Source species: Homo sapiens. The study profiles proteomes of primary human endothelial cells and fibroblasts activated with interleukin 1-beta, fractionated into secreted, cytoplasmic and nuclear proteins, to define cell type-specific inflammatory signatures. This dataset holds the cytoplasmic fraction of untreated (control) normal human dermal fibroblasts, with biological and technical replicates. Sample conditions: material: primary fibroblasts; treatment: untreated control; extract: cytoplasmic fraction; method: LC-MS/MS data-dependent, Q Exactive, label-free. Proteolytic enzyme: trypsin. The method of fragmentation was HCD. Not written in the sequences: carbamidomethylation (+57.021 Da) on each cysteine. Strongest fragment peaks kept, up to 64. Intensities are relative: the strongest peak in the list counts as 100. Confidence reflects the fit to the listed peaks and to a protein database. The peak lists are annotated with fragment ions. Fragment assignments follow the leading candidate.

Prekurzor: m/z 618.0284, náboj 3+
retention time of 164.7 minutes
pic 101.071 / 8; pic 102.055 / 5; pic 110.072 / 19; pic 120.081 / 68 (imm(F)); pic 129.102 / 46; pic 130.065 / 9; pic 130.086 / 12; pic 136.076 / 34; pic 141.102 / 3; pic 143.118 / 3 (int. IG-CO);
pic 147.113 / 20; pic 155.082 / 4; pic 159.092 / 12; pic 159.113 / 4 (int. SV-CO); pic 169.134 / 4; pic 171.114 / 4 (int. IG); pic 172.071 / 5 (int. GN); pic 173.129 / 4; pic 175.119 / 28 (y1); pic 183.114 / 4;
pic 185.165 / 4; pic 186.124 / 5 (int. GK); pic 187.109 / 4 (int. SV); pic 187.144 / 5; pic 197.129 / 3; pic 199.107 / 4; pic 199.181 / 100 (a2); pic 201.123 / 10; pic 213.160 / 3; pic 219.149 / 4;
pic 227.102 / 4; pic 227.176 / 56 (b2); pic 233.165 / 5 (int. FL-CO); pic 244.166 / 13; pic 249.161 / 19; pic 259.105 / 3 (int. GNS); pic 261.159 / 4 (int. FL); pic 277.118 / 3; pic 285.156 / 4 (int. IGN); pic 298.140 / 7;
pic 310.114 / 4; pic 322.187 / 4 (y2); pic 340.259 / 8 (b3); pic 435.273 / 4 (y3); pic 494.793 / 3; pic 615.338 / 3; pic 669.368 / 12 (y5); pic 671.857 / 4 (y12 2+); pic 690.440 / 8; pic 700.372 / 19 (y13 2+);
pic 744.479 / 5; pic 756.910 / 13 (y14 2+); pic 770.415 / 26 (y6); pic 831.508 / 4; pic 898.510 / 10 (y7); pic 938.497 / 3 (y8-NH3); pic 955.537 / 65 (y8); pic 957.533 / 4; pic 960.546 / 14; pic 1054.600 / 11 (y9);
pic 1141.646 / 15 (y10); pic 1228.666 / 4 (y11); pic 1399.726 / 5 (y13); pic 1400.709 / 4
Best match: LLIIGNSSVGKTSFLFR
P(correct): 0.55
Runners-up: LLLIGNSSVGKTSFLFR, probability 0.20; ILIIGNSSVGKTSFLFR, probability 0.20
Leucine and isoleucine cannot be told apart here.
Precursor neutral mass: 1851.063 Da